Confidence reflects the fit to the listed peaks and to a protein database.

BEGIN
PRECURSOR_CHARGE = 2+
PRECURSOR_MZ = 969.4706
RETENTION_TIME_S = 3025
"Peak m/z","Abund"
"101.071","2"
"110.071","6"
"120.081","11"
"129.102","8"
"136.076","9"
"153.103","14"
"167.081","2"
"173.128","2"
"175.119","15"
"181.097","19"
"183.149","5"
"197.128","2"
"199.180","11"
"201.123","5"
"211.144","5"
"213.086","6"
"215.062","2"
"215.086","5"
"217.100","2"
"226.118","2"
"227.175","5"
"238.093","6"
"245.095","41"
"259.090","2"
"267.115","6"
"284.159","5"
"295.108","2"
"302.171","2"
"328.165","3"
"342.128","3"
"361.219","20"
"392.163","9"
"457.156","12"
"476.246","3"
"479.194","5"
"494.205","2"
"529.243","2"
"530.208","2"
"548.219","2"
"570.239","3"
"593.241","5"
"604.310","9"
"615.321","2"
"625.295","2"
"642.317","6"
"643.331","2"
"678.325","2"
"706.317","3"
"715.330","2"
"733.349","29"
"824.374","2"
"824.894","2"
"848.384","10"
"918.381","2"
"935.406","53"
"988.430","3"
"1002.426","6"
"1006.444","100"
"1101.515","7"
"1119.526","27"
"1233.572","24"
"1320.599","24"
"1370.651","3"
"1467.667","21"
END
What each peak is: 175.119 (y1), 361.219 (y3), 476.246 (y4), 604.310 (y5), 733.349 (y6), 848.384 (y7), 935.406 (y8), 1006.444 (y9), 1119.526 (y10), 1233.572 (y11), 1320.599 (y12), 1467.667 (y13), 227.175 (b2), 715.330 (y6-H2O), 918.381 (y8-NH3), 988.430 (y9-H2O), 1101.515 (y10-H2O), 199.180 (a2), 183.149 (internal IP-CO), 211.144 (internal IP), 217.100 (internal PM(+15.99)-CO), 245.095 (internal PM(+15.99)), 392.163 (internal PM(+15.99)F), 479.194 (internal PM(+15.99)FS), 593.241 (internal PM(+15.99)FSN), 101.071 (immonium Q), 120.081 (immonium F)
ID: IIPM(+15.99)FSNLASDEQDSVR
Certainty: 0.99
Intensity explained: 74% | Order taken from the database: P3-M4, S15-V16

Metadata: The sample originates from Mus musculus. Digestion protease: trypsin. Data were collected on Q Exactive HF.